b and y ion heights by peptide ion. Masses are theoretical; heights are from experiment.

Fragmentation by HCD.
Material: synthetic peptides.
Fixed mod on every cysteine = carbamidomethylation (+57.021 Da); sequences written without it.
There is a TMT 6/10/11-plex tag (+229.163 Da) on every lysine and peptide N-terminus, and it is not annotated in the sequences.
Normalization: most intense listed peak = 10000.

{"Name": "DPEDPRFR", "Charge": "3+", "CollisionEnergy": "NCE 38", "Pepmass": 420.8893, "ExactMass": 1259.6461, "mz": [175.119,239.648,288.174,322.187,345.197,571.292,686.319], "ab": [400,200,10000,500,1700,200,800], "label": ["y1+","y3++","y4++","y2+","b1+","b3+","b4+"]}

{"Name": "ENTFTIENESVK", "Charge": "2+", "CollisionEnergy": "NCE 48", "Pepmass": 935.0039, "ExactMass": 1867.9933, "mz": [359.213,376.276,473.256,475.344,562.376,574.303,691.419,721.372,822.419,934.504,935.504,1064.546,1178.589], "ab": [10000,7998,7300,1600,2100,6299,400,3701,2600,300,600,500,200], "label": ["b1+","y1+","b2+","y2+","y3+","b3+","y4+","b4+","b5+","y6+","b6+","b7+","b8+"]}

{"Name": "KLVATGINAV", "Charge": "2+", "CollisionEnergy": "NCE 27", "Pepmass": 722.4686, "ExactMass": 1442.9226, "mz": [189.123,303.166,486.336,514.847,571.389,574.320,587.428,628.411,645.357,663.929,799.581,870.618,971.665,1028.687,1141.771], "ab": [300,700,700,1801,4299,300,300,8398,200,10000,500,400,200,300,600], "label": ["y2+","y3+","b5++","b6++","b7++","y6+","b1+","b8++","y7+","b9++","b3+","b4+","b5+","b6+","b7+"]}

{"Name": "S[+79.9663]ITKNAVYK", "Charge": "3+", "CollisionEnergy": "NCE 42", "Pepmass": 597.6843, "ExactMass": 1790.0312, "mz": [376.276,397.169,484.783,539.339,541.804,577.323,590.876,626.857,638.407,641.400,697.942,708.389,709.445,823.488], "ab": [7402,2600,200,10000,800,700,1899,400,3501,2900,1700,200,2600,2500], "label": ["y1+","b1+","b4++","y2+","b5++","b6++","y6++","b7++","y3+","y7++","y8++","b8++","y4+","y5+"]}

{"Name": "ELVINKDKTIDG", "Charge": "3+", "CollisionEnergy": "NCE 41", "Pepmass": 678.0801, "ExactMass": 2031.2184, "mz": [359.213,472.297,571.365,578.379,617.874,635.892,674.895,684.449,731.438,762.456,780.972,798.492,837.514,877.483,1270.777,1348.784,1461.868], "ab": [8101,7700,10000,800,800,5601,1000,3999,1600,6899,1600,2100,1700,1700,800,900,800], "label": ["b1+","b2+","b3+","b6++","y7++","b7++","y8++","b4+","y9++","y5+","y10++","b5+","y11++","y6+","b7+","y8+","y9+"]}

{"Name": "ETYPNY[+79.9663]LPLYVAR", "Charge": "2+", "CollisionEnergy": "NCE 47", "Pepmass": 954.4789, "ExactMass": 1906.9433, "mz": [175.119,246.156,345.224,359.213,460.260,508.288,621.372,623.324,718.425,720.377,831.509,834.419,1077.449,1188.581,1190.533,1285.634], "ab": [6802,2100,1400,10000,7002,1600,400,5898,2400,300,500,3501,900,200,200,300], "label": ["y1+","y2+","y3+","b1+","b2+","y4+","y5+","b3+","y6+","b4+","y7+","b5+","b6+","y9+","b7+","y10+"]}

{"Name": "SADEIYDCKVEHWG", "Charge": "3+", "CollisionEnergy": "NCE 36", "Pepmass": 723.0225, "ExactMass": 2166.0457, "mz": [262.119,317.202,388.239,399.178,503.266,528.220,572.792,630.306,632.309,711.837,745.393,770.890,820.424,832.901,884.945,908.456,953.474,1023.483,1144.577,1183.514,1259.604], "ab": [1600,700,600,3000,3799,500,700,200,6899,200,5098,5298,3401,200,10000,800,1700,2300,300,200,300], "label": ["y2+","b1+","b2+","y3+","b3+","y4+","y7++","y8++","b4+","y9++","b5+","b9++","b10++","y11++","b11++","b6+","b12++","b7+","y7+","b8+","y8+"]}

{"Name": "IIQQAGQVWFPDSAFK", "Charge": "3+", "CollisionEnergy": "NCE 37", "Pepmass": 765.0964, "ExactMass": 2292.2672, "mz": [343.254,376.276,447.250,456.338,520.784,523.344,584.397,594.381,681.413,712.456,783.493,796.440,840.514,893.493,968.573,1040.561,1067.641,1226.641,1253.720,1400.789], "ab": [1700,3999,1500,2300,400,3999,2600,1400,4199,3401,2000,2100,2100,10000,6602,1801,5098,800,900,200], "label": ["b1+","y1+","y6++","b2+","y7++","y2+","b3+","y3+","y4+","b4+","b5+","y5+","b6+","y6+","b7+","y7+","b8+","y8+","b9+","b10+"]}

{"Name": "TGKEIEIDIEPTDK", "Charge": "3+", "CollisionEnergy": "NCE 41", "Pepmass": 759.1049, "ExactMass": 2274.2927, "mz": [331.218,345.205,373.252,376.276,388.239,437.774,491.303,494.316,558.837,592.350,615.379,672.892,689.403,729.434,745.497,793.956,818.446,874.540,931.530,987.624,1046.557,1116.667,1159.641,1344.777], "ab": [500,400,300,5298,200,3201,1700,1300,4399,1600,800,10000,5498,600,300,600,700,500,700,300,400,600,200,500], "label": ["b1+","y4++","b3++","y1+","b2+","b4++","y2+","b5++","b6++","y3+","b7++","b8++","y4+","b9++","b3+","b10++","y5+","b4+","y6+","b5+","y7+","b6+","y8+","b8+"]}

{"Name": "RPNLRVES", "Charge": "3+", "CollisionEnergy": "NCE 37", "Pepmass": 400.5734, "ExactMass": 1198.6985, "mz": [106.050,193.639,299.187,355.729,407.725,433.780,483.324,490.262,603.346,710.451,717.389,814.442], "ab": [10000,6089,4783,3914,1740,1305,870,2610,4348,1740,2610,8696], "label": ["y1+","b1++","b3++","b4++","y7++","b5++","b2+","y4+","y5+","b4+","y6+","y7+"]}